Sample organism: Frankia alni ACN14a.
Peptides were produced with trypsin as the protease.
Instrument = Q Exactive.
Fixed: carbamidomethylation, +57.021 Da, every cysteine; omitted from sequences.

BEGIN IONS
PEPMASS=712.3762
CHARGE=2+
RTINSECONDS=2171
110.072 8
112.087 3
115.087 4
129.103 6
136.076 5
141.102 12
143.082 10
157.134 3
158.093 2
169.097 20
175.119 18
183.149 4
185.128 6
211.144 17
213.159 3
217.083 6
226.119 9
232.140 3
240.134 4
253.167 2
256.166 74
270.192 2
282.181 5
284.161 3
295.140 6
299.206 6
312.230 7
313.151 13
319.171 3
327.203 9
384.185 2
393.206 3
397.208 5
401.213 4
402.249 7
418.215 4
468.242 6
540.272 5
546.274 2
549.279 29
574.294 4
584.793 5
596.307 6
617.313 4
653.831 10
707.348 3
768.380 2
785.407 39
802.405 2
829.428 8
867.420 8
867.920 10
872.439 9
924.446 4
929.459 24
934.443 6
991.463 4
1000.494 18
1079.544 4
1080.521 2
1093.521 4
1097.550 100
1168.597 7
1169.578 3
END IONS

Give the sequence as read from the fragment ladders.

The precursor ion (m/z 712.3762, charge 2+) has a neutral mass of 1422.738 Da.

In the y series, reading runs from the C-terminus and begins at water plus a proton (19.018):
y1 175.119: +156.101 = R
y3 418.215: +243.096 = a mass that would fit D + Q, or E + N, or G + W
y4 546.274: +128.059 = Q
y5 617.313: +71.039 = A
y7 785.407: +168.094 = a mass that would fit A + P
y8 872.439: +87.032 = S
y9 929.459: +57.020 = G
y10 1000.494: +71.035 = A
y11 1097.550: +97.056 = P
y12 1168.597: +71.047 = A
From: last y ion; to: whole peptide (MH+); difference: 255.15 = an unassigned stretch

b series, reading in from the N-terminus, initial value a proton (1.007):
b2 143.082: +142.075 = possibly A + A
b3 256.166: +113.084 = L/I
b4 327.203: +71.037 = A

That gives [142.075 Da]LAPAGS[168.094 Da]AQ[243.096 Da]R; these steps do not settle the rest. Each L may be isoleucine.

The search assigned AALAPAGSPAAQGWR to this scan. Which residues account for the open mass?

- AA: calculated 142.074, observed 142.075
- PA: calculated 168.090, observed 168.094
- GW: calculated 243.101, observed 243.096
Calculated mass 1422.737 Da; observed 1422.738 Da.

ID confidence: secure, 99%
Peak assignments: 112.087 immonium R-NH3; 115.087 a2; 141.102 int. AP-CO; 143.082 b2; 157.134 int. AL-CO; 158.093 y1-NH3; 169.097 int. AP; 175.119 y1; 185.128 int. AL; 226.119 int. PAG; 240.134 int. APA; 256.166 b3; 282.181 int. LAP; 299.206 a4; 313.151 int. PAGS; 327.203 b4; 393.206 y7^2; 418.215 y3; 540.272 y11-H2O^2; 546.274 y4; 549.279 y11^2; 584.793 y12^2; 617.313 y5; 768.380 y7-NH3; 785.407 y7; 872.439 y8; 929.459 y9; 1000.494 y10; 1079.544 y11-H2O; 1080.521 y11-NH3; 1097.550 y11; 1168.597 y12